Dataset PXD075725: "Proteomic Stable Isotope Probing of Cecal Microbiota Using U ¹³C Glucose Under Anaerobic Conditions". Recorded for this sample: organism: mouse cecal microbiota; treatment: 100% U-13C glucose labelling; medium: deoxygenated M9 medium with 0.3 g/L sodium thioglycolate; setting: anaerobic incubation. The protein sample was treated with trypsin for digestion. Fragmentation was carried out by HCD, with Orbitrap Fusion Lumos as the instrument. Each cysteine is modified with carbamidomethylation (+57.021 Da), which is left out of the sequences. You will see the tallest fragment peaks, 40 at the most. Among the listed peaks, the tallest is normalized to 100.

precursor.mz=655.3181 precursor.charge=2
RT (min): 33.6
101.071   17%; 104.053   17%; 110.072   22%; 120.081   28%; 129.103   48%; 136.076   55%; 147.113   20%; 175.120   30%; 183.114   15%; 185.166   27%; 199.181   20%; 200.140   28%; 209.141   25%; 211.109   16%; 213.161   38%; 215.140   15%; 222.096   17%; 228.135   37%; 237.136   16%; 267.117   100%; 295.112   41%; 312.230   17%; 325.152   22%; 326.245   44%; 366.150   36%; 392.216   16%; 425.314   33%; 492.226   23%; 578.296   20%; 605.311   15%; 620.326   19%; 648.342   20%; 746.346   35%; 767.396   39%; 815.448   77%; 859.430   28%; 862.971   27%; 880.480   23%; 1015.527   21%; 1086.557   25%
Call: MYAEPLINCAK (prob. 99%)
Modifications: only the fixed ones
Precursor error: +0.8 ppm
Neutral mass: 1308.622 Da
Stretches of unproven order: M1-Y2, P5-L6, N8-A10
Identified fragments:
Imm-M: 104.053
y_1-H2O: 129.103
Imm-Y: 136.076
y_1: 147.113
y_2-H2O: 200.140
a_2: 267.117
b_2: 295.112
b_3: 366.150
y_4: 492.226
y_5: 605.311
y_7: 815.448
y_9: 1015.527